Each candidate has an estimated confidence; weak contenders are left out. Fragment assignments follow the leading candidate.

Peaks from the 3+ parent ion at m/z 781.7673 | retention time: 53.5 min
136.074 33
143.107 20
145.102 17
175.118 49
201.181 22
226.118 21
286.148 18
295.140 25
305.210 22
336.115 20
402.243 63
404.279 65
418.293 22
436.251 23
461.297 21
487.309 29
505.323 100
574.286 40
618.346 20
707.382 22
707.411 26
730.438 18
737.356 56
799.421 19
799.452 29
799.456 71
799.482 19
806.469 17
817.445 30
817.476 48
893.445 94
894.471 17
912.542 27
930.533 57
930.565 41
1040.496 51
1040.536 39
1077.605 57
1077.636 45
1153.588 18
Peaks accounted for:
505.323 → b2
893.445 → y8
799.456 → b5-H2O
404.279 → b1
402.243 → y3
737.356 → y6
175.118 → y1
817.476 → b5
1077.636 → b7
930.565 → b6
574.286 → y5
1040.536 → y9
136.074 → imm. Y
487.309 → b2-H2O
912.542 → b6-H2O
305.210 → tag ion
707.382 → y12++
226.118 → int. PQ
1153.588 → y10
730.438 → b4
286.148 → y2-NH3
What it could be:
1. [iTRAQ8plex]-VTPQSLFILFGVYGDVQR	99%
Mods: an iTRAQ 8-plex tag on the N-terminus
Chemical formula: C103[13C]7H171N26[15N]O29
Monoisotopic mass: 2342.2941 Da
Mass error: -6.0 ppm
Intensity explained: 64%
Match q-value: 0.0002
From protein: Polypyrimidine tract-binding protein 1 (PTBP1, A0ABI8A651)
Organism: Felis catus
Order taken from the database: P3-Q4, G11-V12, G14-D15, V16-Q17

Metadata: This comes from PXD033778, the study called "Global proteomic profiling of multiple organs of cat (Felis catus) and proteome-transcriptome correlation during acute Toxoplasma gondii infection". Sample source (organism): Felis catus. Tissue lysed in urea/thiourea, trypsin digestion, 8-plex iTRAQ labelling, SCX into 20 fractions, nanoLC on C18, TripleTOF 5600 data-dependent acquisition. Sample conditions: time: 7 days post-infection. The proteins were cleaved with trypsin. Analysis was carried out on TripleTOF 5600.